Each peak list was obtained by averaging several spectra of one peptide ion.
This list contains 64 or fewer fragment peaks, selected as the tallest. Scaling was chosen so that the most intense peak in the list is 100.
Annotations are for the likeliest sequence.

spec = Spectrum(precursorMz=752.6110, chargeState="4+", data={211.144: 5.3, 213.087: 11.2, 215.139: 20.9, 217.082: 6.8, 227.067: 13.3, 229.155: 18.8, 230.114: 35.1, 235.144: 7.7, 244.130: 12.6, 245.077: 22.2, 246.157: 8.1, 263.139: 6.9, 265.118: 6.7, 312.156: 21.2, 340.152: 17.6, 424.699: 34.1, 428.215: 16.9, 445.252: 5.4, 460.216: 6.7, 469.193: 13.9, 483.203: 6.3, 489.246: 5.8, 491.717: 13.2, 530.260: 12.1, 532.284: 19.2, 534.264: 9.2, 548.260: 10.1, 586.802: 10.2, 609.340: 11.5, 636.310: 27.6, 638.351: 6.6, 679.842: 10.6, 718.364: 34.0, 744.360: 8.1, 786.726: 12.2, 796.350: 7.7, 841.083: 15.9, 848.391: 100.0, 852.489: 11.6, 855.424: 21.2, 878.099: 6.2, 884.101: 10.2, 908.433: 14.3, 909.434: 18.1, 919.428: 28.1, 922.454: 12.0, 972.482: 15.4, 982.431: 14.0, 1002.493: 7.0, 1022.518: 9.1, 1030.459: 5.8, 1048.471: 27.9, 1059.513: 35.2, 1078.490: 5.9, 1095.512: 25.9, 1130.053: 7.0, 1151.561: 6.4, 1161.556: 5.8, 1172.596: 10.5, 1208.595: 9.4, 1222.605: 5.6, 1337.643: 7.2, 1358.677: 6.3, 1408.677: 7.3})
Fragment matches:
445.252 → y4
532.284 → y5
718.364 → y6
855.424 → y7
428.215 → y7++
1002.493 → y8
1059.513 → y9
530.260 → y9++
1172.596 → y10
586.802 → y10++
1358.677 → y11
679.842 → y11++
744.360 → y12++
908.433 → y15++
972.482 → y16++
1130.053 → y19++
786.726 → y20+++
841.083 → y21+++
884.101 → y22+++
245.077 → b2
227.067 → b2-H2O
340.152 → b3-H2O
469.193 → b4-H2O
217.082 → a2
Assignment: EDIEYVDSIKNDVEWLGFHWSGNVR
Estimated probability: 99%
Mods: none
Intensity explained: 37%
Order not fixed by the main ion series: E1-D2, D7-I9, N11-V13, G22-R25

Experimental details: Sample organism: Escherichia coli. The experiment used HCD for fragmentation.